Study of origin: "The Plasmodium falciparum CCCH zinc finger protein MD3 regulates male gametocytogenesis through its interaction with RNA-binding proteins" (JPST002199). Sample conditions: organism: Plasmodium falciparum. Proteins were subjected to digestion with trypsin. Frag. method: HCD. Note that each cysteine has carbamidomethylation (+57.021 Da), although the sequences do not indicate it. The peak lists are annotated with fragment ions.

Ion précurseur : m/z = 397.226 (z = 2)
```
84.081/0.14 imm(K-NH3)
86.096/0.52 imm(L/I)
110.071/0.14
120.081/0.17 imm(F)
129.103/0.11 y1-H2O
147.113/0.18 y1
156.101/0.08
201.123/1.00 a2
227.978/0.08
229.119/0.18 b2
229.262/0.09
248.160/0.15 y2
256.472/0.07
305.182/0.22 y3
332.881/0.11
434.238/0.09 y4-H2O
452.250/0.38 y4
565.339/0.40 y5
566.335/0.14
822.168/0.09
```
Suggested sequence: DLLFGTK
Probability: 99%
Elemental formula: C37H60N8O11
Theoretical neutral mass: 792.4382 Da
Backbone bonds with an ion: 5 of 6
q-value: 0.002